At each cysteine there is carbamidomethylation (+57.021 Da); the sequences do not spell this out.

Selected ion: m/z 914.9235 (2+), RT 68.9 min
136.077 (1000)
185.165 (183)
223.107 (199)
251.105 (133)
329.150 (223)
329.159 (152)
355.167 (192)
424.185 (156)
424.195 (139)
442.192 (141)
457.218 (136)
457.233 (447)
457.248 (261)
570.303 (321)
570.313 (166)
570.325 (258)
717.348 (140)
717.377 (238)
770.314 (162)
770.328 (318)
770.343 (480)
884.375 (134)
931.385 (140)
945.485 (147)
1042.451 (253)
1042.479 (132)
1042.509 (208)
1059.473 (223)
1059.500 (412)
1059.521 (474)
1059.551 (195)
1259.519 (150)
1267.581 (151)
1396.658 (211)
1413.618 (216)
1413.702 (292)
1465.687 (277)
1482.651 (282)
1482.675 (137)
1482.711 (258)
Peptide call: LVDEIFNNNPQESYF [0.90]
Modified residues: none; Mass error: +0.5 ppm; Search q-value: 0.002; Precursor neutral mass: 1827.832 Da; Cleavage: one end was not made by the enzyme; Stretches of unproven order: L1-E4, P10-S13, Y14-F15
Peak assignments: y2 329.150, y6 770.343, y7 884.375, y10 1259.519, b4 457.233, b5 570.313, b6 717.377, b8 945.485, b9 1059.521, b9-NH3 1042.479, b11-NH3 1267.581, b12-NH3 1396.658, b13-H2O 1482.675, a2 185.165, internal SY-CO 223.107, internal SY 251.105, internal PQES 442.192, immonium Y 136.077

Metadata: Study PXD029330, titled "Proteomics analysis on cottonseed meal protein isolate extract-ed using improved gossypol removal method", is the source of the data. The biological source of the sample is Gossypium hirsutum. Sample details: material: cottonseed meal protein isolate; treatment: gossypol removal (phosphoric acid in ethanol). Enzyme: trypsin. The instrument used was TripleTOF 6600.